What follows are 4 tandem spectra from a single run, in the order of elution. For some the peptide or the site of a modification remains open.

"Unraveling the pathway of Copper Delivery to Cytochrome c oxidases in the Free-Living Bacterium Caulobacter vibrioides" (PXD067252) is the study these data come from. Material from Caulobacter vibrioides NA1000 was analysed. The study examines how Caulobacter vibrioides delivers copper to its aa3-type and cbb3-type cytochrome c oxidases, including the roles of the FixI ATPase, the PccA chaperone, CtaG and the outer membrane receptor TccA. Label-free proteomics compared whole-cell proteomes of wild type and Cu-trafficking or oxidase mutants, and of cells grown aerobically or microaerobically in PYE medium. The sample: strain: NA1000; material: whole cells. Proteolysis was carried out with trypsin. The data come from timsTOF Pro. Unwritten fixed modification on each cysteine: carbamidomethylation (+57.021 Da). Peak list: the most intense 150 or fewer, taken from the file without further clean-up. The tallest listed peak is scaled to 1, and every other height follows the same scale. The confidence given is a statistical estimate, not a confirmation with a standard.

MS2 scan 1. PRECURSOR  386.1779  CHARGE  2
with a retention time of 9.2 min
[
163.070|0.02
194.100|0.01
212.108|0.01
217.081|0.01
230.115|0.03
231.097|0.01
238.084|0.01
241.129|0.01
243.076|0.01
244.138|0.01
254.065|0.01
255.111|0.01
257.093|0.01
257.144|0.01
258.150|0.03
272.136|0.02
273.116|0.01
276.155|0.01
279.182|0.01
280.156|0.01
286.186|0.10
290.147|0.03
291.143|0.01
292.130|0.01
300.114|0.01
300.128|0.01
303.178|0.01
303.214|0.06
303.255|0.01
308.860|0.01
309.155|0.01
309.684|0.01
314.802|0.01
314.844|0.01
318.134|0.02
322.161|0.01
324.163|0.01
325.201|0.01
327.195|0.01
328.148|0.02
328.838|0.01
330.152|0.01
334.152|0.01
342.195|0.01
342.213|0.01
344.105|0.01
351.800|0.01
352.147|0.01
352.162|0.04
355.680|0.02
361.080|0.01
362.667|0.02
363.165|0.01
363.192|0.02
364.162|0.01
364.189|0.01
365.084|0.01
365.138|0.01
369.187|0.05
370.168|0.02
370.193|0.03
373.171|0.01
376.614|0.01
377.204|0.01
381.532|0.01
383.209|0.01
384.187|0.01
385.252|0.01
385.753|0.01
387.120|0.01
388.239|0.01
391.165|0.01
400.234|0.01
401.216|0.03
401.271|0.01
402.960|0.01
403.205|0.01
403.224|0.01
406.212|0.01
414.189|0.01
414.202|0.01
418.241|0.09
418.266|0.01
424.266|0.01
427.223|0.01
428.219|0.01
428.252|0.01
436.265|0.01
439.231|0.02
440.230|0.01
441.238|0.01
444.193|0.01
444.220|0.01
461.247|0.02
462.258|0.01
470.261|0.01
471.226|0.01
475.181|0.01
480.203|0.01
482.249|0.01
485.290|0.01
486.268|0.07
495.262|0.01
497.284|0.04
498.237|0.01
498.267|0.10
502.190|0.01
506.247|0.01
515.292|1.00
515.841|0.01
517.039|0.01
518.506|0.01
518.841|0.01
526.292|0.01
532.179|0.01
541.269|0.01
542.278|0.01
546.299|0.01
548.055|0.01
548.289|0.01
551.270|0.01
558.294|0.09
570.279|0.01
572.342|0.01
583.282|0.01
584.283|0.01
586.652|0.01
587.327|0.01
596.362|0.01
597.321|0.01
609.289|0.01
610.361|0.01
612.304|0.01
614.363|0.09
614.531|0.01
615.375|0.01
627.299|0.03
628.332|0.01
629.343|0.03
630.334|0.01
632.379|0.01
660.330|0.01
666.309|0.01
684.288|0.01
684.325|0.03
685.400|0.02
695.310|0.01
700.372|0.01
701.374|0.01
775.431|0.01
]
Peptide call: SGYTSEK, more likely than not
Fragment annotation: 258.150 = y2-H2O+, 276.155 = y2+, 334.152 = y6-NH3++, 363.192 = y3+, 391.165 = b4-H2O+, 609.289 = y5-H2O+, 627.299 = y5+, 666.309 = y6-H2O+, 684.325 = y6+

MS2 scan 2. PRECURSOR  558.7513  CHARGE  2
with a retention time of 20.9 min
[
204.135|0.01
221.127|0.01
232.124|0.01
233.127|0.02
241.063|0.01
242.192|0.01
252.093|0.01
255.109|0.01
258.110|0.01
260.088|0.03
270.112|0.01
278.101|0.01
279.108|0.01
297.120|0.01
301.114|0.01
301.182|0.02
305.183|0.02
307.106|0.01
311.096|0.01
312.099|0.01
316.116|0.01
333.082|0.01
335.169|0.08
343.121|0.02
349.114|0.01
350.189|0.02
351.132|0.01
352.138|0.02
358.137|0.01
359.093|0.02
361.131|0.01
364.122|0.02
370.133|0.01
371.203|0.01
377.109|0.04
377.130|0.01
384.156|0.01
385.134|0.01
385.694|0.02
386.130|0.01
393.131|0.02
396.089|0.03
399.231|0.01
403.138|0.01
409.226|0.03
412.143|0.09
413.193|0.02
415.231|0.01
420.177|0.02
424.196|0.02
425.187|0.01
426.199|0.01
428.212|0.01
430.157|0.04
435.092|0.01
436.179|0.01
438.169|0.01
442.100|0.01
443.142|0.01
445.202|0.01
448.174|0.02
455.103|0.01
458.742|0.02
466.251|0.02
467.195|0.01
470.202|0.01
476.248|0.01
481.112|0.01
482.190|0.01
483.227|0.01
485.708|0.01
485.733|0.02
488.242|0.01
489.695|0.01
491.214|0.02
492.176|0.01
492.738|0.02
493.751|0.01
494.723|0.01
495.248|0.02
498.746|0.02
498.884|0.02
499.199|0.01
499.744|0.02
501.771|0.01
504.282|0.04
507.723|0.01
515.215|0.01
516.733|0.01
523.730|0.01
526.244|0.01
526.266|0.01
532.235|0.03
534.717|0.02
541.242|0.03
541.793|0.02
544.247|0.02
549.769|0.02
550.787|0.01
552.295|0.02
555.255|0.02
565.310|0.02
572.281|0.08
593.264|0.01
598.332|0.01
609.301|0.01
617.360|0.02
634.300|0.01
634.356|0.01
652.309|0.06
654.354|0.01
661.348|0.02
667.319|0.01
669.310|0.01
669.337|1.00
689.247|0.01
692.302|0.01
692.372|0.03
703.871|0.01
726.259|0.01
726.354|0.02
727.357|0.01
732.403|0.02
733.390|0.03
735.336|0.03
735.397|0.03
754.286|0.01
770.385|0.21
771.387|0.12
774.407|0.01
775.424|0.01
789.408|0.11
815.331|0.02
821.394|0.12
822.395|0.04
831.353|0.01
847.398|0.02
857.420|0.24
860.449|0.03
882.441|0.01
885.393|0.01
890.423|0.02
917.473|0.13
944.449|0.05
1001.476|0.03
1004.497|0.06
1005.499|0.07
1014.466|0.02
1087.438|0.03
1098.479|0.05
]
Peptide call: no confident match
Some peaks fit a peptide that may have been co-isolated: LSGAGDLAQTGK/2 at m/z 559.30, with 204.135 = y2+, 305.183 = y3+, 617.360 = y6+, 789.408 = y8+, 860.449 = y9+, 917.473 = y10+, 1004.497 = y11+

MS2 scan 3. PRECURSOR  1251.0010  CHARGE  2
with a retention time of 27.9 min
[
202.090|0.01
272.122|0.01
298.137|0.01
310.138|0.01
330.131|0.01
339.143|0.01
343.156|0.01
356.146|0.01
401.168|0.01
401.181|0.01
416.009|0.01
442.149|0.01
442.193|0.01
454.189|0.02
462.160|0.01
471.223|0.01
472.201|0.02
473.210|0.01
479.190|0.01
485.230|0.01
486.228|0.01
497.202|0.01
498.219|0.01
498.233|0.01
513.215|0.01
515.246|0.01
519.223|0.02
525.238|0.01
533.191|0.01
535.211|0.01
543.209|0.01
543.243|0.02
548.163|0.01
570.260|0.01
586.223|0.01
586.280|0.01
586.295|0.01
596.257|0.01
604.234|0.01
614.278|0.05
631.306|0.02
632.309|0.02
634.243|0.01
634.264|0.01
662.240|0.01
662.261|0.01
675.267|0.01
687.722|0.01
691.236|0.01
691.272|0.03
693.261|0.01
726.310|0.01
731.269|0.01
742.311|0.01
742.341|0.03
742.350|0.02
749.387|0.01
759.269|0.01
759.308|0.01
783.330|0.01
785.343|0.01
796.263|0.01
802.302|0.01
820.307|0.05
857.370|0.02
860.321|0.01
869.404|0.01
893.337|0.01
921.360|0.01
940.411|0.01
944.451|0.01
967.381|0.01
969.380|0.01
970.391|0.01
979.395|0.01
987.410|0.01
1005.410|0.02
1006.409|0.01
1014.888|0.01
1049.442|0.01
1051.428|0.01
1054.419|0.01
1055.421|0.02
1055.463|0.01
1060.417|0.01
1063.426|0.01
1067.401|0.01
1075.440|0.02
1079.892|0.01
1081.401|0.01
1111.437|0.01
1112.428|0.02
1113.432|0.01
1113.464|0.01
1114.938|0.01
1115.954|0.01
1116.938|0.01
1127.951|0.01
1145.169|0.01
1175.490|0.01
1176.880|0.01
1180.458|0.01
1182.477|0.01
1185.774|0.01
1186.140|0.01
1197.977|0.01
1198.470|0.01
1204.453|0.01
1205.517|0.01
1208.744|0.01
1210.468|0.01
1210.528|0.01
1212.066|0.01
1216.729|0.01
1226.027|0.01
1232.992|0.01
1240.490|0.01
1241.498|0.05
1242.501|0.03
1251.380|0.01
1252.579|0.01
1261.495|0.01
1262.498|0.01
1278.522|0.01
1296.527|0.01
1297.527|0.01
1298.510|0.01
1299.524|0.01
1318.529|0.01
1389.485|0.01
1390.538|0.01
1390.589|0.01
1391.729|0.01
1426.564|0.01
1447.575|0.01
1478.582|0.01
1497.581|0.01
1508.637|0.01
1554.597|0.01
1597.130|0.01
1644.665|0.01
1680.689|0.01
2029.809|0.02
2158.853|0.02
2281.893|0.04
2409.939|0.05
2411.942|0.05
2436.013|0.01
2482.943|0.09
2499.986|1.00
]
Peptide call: unknown
Some peaks fit a peptide that may have been co-isolated: AAEAEAAQDM(ox)AEGGAGSFEGDHYEA/2 at m/z 1250.50, with 272.122 = b3+, 472.201 = b5+, 519.223 = y4+, 543.243 = b6+, 614.278 = b7+, 634.243 = y5+, 691.272 = y6+, 742.341 = b8+, 820.307 = y7+, 857.370 = b9+, 967.381 = y8+, 1075.440 = b11+, 1111.437 = y10+, 1182.477 = y11+, 1261.495 = b13+, 1318.529 = b14+, 1680.689 = b18+, 2281.893 = b23+

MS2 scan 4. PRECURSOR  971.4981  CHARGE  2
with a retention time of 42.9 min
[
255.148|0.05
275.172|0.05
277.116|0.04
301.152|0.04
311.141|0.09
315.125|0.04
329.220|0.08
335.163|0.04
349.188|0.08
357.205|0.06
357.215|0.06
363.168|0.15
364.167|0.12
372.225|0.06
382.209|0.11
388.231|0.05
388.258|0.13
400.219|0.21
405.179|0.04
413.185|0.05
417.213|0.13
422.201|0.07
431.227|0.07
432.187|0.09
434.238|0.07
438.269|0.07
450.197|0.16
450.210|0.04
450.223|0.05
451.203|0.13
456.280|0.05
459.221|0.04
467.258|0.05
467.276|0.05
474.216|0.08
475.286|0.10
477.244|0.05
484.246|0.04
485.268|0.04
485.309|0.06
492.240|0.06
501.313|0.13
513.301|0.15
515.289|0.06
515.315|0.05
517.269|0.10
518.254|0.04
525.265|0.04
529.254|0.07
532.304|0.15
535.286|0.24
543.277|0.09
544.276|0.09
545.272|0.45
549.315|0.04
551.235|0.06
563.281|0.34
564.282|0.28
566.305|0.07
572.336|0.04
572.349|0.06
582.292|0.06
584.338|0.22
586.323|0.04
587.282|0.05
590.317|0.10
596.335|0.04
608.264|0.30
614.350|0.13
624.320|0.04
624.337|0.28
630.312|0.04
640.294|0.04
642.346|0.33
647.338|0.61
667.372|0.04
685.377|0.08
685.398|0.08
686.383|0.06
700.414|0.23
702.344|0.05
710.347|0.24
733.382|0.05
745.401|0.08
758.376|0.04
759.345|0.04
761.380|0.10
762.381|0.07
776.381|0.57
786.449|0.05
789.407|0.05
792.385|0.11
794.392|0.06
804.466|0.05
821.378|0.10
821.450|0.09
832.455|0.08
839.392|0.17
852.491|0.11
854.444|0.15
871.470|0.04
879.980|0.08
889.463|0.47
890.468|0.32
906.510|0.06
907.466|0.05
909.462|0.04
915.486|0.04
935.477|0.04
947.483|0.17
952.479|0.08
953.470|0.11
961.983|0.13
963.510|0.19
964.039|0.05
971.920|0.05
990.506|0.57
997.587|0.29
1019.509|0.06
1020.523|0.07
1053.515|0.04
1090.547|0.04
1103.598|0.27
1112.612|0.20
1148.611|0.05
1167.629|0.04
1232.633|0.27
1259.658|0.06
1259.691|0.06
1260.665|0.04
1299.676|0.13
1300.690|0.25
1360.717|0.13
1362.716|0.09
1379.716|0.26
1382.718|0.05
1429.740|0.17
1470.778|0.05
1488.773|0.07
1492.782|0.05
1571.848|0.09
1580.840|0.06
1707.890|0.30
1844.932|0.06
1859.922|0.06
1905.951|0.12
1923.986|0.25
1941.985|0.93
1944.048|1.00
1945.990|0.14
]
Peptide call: no reliable match
Some peaks fit a peptide that may have been co-isolated: YAQSLFELTIENGSLQK/2 at m/z 971.00, with 275.172 = y2+, 363.168 = b3+, 388.258 = y3+, 450.197 = b4+, 475.286 = y4+, 563.281 = b5+, 710.347 = b6+, 839.392 = b7+, 952.479 = b8+